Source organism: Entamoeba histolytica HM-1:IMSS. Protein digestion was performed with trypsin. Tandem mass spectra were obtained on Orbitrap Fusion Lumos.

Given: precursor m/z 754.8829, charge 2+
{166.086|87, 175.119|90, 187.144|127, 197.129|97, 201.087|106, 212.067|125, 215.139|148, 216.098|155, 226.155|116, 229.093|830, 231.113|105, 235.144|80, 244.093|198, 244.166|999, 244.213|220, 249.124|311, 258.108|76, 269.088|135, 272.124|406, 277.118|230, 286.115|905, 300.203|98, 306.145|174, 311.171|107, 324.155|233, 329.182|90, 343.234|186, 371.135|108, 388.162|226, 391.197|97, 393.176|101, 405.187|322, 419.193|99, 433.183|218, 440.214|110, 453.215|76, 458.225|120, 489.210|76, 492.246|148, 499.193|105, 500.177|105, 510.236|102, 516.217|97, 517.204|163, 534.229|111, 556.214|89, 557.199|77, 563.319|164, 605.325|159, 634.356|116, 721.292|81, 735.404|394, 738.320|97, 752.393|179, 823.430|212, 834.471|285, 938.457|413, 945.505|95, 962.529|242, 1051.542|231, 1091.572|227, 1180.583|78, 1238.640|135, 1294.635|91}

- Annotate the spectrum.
  - a2+, 187.144
- b2-H2O+, 197.129
- b2+, 215.139
- b3-H2O+, 311.171
- b3+, 329.182
- b4-H2O+, 440.214
- b4+, 458.225
- y6+, 605.325
- y7+, 752.393
- y8+, 823.430
- y9+, 938.457
- y10+, 1051.542
- y11+, 1180.583
- y12+, 1294.635

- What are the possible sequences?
  LTNELDAFSNGTVK (confidence 0.99)

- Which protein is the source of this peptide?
  Ras-GAP domain-containing protein (EHI_151460, C4LSI8), residues 328 to 341.

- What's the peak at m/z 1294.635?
  m/z 1294.635 is y12+: the last 12 residues (NELDAFSNGTVK), charge 1+.

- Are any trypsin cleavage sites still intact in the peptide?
  Zero.